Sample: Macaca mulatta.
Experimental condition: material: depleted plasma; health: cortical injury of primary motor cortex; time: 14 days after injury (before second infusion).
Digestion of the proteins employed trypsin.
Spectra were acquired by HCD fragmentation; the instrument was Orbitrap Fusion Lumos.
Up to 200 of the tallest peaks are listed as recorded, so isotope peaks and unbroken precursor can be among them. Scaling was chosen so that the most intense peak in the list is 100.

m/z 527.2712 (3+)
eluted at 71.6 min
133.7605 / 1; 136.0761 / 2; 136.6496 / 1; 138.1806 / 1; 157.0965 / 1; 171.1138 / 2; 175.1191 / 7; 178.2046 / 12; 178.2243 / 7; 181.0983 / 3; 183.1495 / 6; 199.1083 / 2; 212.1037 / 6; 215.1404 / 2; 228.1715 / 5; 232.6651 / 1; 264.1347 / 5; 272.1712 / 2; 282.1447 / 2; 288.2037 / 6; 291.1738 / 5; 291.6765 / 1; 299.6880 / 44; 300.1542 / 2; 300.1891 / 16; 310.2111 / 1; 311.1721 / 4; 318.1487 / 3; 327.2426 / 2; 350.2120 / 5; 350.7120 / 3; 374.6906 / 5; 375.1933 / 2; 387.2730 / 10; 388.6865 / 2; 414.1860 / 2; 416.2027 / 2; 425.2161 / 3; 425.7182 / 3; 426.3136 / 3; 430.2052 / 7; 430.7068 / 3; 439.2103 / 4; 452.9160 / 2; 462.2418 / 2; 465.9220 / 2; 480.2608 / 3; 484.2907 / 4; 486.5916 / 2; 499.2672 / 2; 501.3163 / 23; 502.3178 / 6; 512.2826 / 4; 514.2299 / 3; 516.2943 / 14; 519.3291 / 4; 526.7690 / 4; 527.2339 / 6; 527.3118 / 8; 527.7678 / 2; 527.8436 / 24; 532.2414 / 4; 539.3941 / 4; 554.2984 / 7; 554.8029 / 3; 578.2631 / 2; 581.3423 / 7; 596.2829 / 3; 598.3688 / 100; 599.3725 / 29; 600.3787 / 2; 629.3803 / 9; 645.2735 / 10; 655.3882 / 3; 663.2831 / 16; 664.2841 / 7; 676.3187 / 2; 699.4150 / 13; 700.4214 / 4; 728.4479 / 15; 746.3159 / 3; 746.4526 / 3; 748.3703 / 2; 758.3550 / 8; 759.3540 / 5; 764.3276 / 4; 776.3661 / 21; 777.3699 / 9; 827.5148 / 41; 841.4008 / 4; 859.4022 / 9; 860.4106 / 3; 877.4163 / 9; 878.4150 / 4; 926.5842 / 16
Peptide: GTPMYSMITPNVLR
Match confidence: fairly high, 90%
Mods: none
Precursor error: +1.2 ppm
Bonds covered: 6 of 13
Order not shown by the fragments: G1-I8
Annotated peaks:
| m/z | ion |
|---|---|
| 175.1191 | y(1) +R |
| 288.2037 | y(2) +L |
| 387.2730 | y(3) +V |
| 501.3163 | y(4) +N |
| 598.3688 | y(5) +P |
| 299.6880 | y(5)++ |
| 699.4150 | y(6) +T |
| 350.2120 | y(6)++ |
| 484.2907 | y(4)-NH3 |
| 581.3423 | y(5)-NH3 |
| 291.1738 | y(5)-NH3++ |
| 171.1138 | int. TP-CO |
| 181.0983 | int. TP-H2O |
| 199.1083 | int. TP |
| 212.1037 | int. PN |
| 215.1404 | int. IT |
| 311.1721 | int. PNV |
| 136.0761 | immonium Y |
| 291.6765 | y(5)-NH3++ 13C |
| 300.1891 | y(5)++ 13C |
| 350.7120 | y(6)++ 13C |
| 502.3178 | y(4) 13C |
| 599.3725 | y(5) 13C |
| 600.3787 | y(5) 13C2 |
| 700.4214 | y(6) 13C |